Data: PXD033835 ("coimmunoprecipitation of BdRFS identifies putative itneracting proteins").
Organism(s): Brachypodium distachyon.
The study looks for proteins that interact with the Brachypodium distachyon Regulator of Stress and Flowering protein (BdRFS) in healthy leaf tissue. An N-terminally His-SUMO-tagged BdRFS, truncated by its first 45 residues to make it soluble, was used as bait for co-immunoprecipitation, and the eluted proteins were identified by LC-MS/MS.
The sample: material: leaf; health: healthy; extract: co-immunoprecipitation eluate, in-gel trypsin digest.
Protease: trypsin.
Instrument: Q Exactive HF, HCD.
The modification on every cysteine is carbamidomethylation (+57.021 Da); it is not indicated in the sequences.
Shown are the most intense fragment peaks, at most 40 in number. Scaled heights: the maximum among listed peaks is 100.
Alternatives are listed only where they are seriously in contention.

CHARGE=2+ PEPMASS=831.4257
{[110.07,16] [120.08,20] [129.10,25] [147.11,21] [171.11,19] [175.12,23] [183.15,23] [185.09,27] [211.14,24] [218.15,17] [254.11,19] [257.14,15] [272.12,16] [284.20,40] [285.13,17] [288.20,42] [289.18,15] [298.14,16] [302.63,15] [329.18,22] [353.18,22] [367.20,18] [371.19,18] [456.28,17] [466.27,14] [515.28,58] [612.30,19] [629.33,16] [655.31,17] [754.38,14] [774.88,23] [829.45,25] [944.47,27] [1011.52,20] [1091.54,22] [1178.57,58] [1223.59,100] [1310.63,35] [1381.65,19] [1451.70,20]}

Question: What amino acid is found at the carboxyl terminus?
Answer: That is lysine (K).

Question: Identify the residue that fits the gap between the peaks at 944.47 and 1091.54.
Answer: Subtraction gives 147.07, which matches the residue mass of phenylalanine (F) (147.07).

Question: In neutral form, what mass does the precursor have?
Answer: Multiplying (m/z − 1.00728) by 2 gives a neutral mass of 1660.837 Da.

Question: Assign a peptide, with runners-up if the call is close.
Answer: {"IPSSVSFDSLNPEAAK": "99%"}

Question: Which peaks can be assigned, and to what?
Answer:
- y1, 147.11
- y2, 218.15
- y3, 289.18
- y5, 515.28
- y6, 629.33
- y8, 829.45
- y9, 944.47
- y10, 1091.54
- y11, 1178.57
- y14, 1451.70
- y15++, 774.88
- b2, 211.14
- y1-H2O, 129.10
- y6-NH3, 612.30
- b4-H2O, 367.20
- b5-H2O, 466.27
- a2, 183.15
- internal PS, 185.09
- internal PSS-H2O, 254.11
- internal PSS, 272.12
- internal PEA, 298.14
- imm F, 120.08

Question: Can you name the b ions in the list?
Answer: b2.

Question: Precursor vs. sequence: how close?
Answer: Referenced to the computed m/z of 831.4227, the error is +3.6 ppm.

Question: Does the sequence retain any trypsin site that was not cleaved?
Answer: None.

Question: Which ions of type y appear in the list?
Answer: y1, y2, y3, y5, y6, y8, y9, y10, y11, y14 and y15.